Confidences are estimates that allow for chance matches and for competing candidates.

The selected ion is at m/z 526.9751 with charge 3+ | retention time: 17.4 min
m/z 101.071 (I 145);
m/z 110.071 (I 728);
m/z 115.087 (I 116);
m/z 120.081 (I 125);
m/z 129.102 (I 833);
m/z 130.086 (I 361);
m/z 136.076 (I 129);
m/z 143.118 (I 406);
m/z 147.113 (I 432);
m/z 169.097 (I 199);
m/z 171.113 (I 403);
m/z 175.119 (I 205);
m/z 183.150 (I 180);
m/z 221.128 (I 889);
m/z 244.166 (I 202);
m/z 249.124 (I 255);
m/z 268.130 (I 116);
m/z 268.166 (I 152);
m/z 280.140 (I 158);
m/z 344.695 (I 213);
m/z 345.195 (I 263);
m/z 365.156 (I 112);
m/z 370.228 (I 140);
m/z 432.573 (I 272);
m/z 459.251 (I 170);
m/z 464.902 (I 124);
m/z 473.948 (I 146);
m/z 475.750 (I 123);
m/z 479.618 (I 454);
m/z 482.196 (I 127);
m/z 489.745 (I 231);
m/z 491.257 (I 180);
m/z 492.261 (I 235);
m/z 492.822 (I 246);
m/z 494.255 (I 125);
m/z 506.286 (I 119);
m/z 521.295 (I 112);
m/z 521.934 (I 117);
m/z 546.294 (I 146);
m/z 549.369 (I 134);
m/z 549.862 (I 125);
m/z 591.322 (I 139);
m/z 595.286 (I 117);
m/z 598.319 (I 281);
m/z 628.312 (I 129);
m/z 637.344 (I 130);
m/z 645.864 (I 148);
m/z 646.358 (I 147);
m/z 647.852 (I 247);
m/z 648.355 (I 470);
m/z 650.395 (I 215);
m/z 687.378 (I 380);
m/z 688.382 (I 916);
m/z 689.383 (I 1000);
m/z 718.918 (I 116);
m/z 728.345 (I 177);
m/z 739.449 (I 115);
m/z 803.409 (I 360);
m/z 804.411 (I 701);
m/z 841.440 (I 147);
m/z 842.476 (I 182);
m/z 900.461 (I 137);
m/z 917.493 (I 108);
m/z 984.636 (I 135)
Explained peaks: 147.113 y1; 984.636 y8; 492.822 y8^2; 549.369 y9^2; 650.395 y11^2; 718.918 y12^2; 479.618 y12^3; 280.140 b3; 482.196 b5; 595.286 b6; 129.102 y1-H2O; 130.086 y1-NH3; 115.087 a2; 521.295 prec-NH3^3; 110.071 imm(H); 120.081 imm(F)
Call: AAHSDIPFKRLPVK
Confidence: 0.90
Other candidates: nothing close
Modified residues: none | Formula: C73H119N21O18 | Calculated monoisotopic mass: 1577.9042 Da | Backbone bonds with an ion: 5 of 13 | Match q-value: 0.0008 | From protein: Beta-ketoacyl-[acyl-carrier-protein] synthase III (fabH, B2UPJ0) | Location: 2-15 | Order taken from the database: S4-D5, P7-V13

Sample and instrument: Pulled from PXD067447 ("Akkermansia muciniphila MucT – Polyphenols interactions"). Sample source (organism): Akkermansia muciniphila ATCC BAA-835. The study examines how the gut bacterium Akkermansia muciniphila MucT adapts at the proteome level to dietary proanthocyanidins, with attention to iron acquisition and xenosiderophore uptake. Cultures were grown in basal medium with cranberry PACs, grape skin PACs, urolithin A or a vehicle control, in triplicate, and harvested after 12 and 21 hours. Sample details: strain: MucT (ATCC BAA-835); material: cells; medium: basal medium; treatment: vehicle control; time: 21 h. Enzyme: trypsin. Data were collected with HCD fragmentation on Orbitrap Exploris 480.